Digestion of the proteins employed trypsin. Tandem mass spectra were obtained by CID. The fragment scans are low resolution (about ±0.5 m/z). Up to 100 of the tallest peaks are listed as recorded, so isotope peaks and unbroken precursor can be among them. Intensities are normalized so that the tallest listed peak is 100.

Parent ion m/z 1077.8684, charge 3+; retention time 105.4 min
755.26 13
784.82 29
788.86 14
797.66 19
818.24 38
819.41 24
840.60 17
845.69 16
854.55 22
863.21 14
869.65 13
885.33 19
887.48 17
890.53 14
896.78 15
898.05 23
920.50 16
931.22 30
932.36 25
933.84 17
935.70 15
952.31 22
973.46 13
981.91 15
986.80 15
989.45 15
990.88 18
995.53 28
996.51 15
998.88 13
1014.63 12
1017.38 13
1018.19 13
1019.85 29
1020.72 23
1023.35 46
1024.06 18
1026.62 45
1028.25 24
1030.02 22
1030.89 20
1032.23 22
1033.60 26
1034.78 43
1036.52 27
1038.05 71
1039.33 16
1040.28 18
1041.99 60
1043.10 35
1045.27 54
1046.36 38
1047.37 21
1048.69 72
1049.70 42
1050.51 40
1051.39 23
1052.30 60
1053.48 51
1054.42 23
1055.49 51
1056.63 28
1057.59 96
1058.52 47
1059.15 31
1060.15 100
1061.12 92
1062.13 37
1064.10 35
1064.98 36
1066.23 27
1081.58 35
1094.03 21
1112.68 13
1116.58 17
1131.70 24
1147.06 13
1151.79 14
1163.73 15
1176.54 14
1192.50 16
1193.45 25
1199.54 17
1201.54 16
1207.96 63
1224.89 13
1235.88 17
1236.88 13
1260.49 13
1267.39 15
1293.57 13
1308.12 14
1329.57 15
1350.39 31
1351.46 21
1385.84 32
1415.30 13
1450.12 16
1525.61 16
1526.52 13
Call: EDPLKDLNDLAQELISSGTFNIDQIEE(+57.02)K
Estimated confidence: 40%
Runners-up: EDPLKDLNDLAQELISSGTFNIDQIE(+57.02)EK (20%); EDPLKDLNDLAQELISSGTFNID(+57.02)QIEEK (10%); none of these (30%)
Too few site-determining ions to place the modification firmly.
Identified fragments for the first candidate: y6 (818.24); y8 +NI (1045.27); y9 +F (1192.50); y10 +T (1293.57); b15(2+) (854.55); b16(2+) +S (898.05); b20(2+) (1094.03); b22(2+) +NI (1207.96); b25(2+) +DQI (1385.84); b26(2+) +E (1450.12); y8 iso1 (1046.36)